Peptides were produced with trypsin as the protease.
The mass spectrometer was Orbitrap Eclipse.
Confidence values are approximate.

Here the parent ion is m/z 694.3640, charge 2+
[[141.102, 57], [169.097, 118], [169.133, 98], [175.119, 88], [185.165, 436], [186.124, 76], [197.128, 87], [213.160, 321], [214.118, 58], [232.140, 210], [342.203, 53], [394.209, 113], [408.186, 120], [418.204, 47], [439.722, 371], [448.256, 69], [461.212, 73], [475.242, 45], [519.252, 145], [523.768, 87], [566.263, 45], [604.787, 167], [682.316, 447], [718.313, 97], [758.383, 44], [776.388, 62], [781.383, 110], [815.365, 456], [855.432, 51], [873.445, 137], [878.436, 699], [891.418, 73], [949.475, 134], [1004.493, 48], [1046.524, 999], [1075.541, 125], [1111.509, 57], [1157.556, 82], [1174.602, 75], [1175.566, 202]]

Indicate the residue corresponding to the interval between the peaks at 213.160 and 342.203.
The distance between the peaks is 129.043, which fits the residue mass of glutamate (E), 129.043.

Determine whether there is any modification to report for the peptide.
Modifications to report: none.

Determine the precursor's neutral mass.
In daltons, 1386.713, from (m/z − 1.00728) × 2.

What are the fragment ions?
y1 +R (175.119), y2 +G (232.140), y4 +AD (418.204), y5 +T (519.252), y6 +Y (682.316), y7 +V (781.383), y8 +P (878.436), y8(2+) (439.722), y9 +A (949.475), y9(2+) (475.242), y10 +P (1046.524), y10(2+) (523.768), y11 +E (1175.566), b2 +LV (213.160), b3 +E (342.203), y11-H2O (1157.556), a2 (185.165), internal-PA-CO (141.102), internal-PA (169.097), internal-PV-CO (169.133), internal-PV (197.128)

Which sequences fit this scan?
LVEPAPVYTADGR
Probability correct: 99%

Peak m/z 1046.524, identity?
The peak at m/z 1046.524 belongs to y10, i.e. the last 10 residues (PAPVYTADGR), charge 1+.

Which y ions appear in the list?
y1, y2, y4, y5, y6, y7, y8, y9, y10 and y11.